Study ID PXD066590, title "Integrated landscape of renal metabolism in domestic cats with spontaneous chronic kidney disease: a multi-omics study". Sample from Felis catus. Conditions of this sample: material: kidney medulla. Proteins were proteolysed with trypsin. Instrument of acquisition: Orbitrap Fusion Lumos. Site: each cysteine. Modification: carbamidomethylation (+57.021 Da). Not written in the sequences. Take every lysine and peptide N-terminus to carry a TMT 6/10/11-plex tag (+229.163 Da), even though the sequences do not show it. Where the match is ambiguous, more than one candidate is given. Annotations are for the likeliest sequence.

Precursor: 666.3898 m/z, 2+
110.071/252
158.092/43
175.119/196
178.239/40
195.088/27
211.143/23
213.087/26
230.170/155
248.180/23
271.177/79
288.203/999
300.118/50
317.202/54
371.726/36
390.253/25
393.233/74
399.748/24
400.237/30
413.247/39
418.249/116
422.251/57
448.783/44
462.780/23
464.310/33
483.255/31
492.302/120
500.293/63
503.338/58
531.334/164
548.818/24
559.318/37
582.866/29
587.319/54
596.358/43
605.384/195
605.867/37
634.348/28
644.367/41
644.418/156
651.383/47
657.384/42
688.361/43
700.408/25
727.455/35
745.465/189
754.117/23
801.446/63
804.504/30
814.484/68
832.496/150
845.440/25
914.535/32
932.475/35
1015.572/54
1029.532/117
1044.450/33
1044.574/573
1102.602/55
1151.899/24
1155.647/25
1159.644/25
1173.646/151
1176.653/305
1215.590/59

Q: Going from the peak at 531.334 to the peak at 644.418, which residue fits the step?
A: A residue mass of 113.084, that of leucine or isoleucine (L/I), matches the observed gap of 113.084.

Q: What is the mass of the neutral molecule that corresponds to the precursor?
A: With 1.00728 as the proton mass, (m/z − 1.00728) × 2 = 1330.765 Da.

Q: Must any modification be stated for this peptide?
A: Negative.

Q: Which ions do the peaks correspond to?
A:
m/z 175.119: y1 +R
m/z 288.203: y2 +L
m/z 587.319: y5 +SPD
m/z 688.361: y6 +T
m/z 801.446: y7 +L
m/z 914.535: y8 +I
m/z 1015.572: y9 +T
m/z 317.202: b1 +S
m/z 418.249: b2 +T
m/z 531.334: b3 +I
m/z 644.418: b4 +L
m/z 745.465: b5 +T
m/z 832.496: b6 +S
m/z 1044.574: b8 +PD
m/z 158.092: y1-NH3
m/z 271.177: y2-NH3
m/z 483.255: y4-NH3
m/z 400.237: b2-H2O
m/z 727.455: b5-H2O
m/z 814.484: b6-H2O
m/z 390.253: a2
m/z 503.338: a3
m/z 804.504: a6
m/z 657.384: precursor-H2O^2
m/z 213.087: int(PD)
m/z 300.118: int(SPD)
m/z 230.170: cleaved tag

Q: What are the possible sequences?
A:
  STILTSPDLR (confidence 99%)

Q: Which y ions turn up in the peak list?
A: y1, y2, y5, y6, y7, y8 and y9.

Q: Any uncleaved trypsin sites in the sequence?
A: Zero.